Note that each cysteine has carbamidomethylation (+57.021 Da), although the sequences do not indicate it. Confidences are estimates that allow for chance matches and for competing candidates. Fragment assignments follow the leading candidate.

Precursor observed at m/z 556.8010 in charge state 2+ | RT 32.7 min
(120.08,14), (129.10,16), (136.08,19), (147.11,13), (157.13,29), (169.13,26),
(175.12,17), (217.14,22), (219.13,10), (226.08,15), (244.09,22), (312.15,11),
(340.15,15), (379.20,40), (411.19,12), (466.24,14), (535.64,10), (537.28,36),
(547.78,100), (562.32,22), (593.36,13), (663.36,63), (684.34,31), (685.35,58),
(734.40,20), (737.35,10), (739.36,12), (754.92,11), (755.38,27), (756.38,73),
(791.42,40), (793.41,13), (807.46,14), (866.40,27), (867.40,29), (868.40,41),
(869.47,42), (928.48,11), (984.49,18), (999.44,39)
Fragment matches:
147.11 y1
562.32 y6
663.36 y7
734.40 y8
791.42 y9
379.20 b4
129.10 y1-18
Peptide: [-17.0265]-QPLGATSGASLK
Certainty: 90%
Other candidates: none close
Theoretical neutral mass: 1111.5873 Da | Precursor mass error: +0.1 ppm | Bonds covered: 5 of 11 | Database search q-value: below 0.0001 | Species: Homo sapiens | Precursor neutral mass: 1111.587 Da | Order taken from the database: Q1-L3, S7-L11
Probably co-isolated: QDIAFAYQR/2 at m/z 556.28, with y1 175.12, b2 244.09, y3 466.24, y4 537.28, y5 684.34, y6 755.38

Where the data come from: The sample under study is from Homo sapiens. Sample conditions: strain: JVM2; material: nuclear protein extract; genotype: BioID2 only (control); treatment: doxycycline 0.1 ug/mL and biotin 50 uM; time: 24 h; extract: streptavidin pull-down of biotinylated proteins. The enzyme used for digestion was trypsin. Which instrument and fragmentation? Orbitrap Fusion Lumos and HCD.